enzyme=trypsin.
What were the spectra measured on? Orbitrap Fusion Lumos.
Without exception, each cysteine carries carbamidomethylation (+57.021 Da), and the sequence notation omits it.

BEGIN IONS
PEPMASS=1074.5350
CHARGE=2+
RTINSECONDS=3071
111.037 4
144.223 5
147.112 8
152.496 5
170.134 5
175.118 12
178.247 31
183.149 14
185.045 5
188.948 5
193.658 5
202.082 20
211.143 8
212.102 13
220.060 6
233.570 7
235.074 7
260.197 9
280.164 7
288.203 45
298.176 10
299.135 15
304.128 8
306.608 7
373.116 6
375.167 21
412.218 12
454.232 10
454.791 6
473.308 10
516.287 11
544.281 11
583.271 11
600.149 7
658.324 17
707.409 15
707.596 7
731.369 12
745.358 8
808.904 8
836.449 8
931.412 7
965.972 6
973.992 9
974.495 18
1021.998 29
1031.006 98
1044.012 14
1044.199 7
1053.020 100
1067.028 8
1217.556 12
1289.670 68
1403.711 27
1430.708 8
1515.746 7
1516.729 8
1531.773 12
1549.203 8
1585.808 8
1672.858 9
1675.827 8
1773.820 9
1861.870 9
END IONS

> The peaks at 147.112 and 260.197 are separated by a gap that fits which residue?
The two peaks differ by 113.085; this matches leucine or isoleucine (L/I), residue mass 113.084.

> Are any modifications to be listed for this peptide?
Yes, the peptide carries oxidation on M6.

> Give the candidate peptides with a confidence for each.
SNPLSM(+15.99)VNPQDIESFNVLK (prob. 99%)

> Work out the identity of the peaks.
y1 at 147.112, b2 at 202.082, y2 at 260.197, internal-PLS-H2O at 280.164, internal-PLS at 298.176, b3 at 299.135, b4 at 412.218, internal-PQDI at 454.232, y4 at 473.308, internal-PLSM(+15.99)V at 544.281, internal-PQDIE at 583.271, internal-PLSM(+15.99)VN at 658.324, y6 at 707.409, b7 at 745.358, y7 at 836.449, y17^2+ at 973.992, y17^2+ 13C at 974.495, y18^2+ at 1031.006, y11 at 1289.670, y12 at 1403.711, y14-CH4SO at 1585.808, y15-CH4SO at 1672.858

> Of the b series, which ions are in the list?
b2, b3, b4 and b7.

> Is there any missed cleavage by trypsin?
Count: 0.

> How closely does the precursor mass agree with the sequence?
Error in ppm: -0.7 (calculated m/z 1074.5357).